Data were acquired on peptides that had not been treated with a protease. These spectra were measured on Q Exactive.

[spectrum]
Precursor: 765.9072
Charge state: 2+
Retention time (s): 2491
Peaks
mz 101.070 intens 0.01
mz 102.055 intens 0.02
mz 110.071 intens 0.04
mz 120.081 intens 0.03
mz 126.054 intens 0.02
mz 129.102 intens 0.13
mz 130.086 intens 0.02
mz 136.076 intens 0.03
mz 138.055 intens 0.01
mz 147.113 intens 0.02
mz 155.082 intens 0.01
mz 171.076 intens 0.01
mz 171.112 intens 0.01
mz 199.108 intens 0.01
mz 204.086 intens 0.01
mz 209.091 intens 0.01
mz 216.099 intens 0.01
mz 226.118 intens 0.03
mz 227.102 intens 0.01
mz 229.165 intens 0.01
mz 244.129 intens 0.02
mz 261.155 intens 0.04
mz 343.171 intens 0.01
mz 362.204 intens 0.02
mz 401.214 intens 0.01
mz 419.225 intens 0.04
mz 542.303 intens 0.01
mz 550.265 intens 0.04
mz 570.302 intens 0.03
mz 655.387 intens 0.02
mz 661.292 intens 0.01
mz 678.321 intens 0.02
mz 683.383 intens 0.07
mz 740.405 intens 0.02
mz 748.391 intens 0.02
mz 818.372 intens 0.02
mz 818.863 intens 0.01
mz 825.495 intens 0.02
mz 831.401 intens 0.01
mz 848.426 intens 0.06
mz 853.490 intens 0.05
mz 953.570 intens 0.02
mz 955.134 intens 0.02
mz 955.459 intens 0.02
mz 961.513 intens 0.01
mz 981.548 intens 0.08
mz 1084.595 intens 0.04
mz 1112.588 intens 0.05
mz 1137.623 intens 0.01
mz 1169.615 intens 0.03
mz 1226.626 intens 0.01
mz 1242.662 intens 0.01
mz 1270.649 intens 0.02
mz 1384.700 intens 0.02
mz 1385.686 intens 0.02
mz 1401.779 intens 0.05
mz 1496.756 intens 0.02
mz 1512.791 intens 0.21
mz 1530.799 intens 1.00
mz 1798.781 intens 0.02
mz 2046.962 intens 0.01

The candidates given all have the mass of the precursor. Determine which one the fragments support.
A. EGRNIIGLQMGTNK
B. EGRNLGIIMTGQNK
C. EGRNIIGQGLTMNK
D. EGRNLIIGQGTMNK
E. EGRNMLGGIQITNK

Option A: EGRNIIGLQMGTNK. Matched b and y ions per candidate: 18 for A, 11 for B, 11 for C, 14 for D and 8 for E.

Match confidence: near certain, 99%
Fragment matches: 147.113 y1+; 261.155 y2+; 362.204 y3+; 419.225 y4+; 550.265 y5+; 678.321 y6+; 848.426 y8+; 961.513 y9+; 343.171 b3+; 570.302 b5+; 683.383 b6+; 740.405 b7+; 853.490 b8+; 981.548 b9+; 1112.588 b10+; 1169.615 b11+; 1270.649 b12+; 1384.700 b13+; 129.102 y1-H2O+; 130.086 y1-NH3+; 244.129 y2-NH3+; 401.214 y4-H2O+; 661.292 y6-NH3+; 831.401 y8-NH3+; 102.055 a1+; 542.303 a5+; 655.387 a6+; 825.495 a8+; 1084.595 a10+; 1242.662 a12+; 1530.799 prec+; 101.070 Q immonium